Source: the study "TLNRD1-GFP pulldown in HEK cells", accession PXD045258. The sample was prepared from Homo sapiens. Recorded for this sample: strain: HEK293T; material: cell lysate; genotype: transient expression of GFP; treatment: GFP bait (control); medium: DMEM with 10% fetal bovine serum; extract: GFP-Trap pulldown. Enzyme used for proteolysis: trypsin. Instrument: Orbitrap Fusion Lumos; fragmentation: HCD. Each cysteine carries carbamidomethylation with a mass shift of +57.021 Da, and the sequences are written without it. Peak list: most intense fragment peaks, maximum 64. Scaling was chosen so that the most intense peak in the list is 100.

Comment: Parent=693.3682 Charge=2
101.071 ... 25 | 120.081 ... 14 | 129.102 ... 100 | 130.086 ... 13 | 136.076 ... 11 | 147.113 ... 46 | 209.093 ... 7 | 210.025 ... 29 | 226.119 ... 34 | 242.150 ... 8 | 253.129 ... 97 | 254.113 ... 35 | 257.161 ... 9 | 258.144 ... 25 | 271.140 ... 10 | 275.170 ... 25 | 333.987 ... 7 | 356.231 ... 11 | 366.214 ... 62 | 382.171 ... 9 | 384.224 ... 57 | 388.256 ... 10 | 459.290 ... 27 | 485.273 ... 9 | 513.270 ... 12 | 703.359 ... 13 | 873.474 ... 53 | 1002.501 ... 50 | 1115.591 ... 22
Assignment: (+27.99)-NKLEGLEDALQK - 90%
Modified residues: formylation on the N-terminus
Theoretical neutral mass: 1384.7198 Da
Mass error: +1.5 ppm
Explained intensity: 86%
Cleavages seen: 8 of 11
Peak assignments: immonium Q 101.071, y1-H2O 129.102, y1-NH3 130.086, y1 147.113, internal-LQ 242.150, b2-H2O 253.129, b2-NH3 254.113, y2-H2O 257.161, y2-NH3 258.144, b2 271.140, y2 275.170, a3 356.231, b3-H2O 366.214, b3 384.224, y3 388.256, y4 459.290, a4 485.273, b4 513.270, y6 703.359, y8 873.474, y9 1002.501, y10 1115.591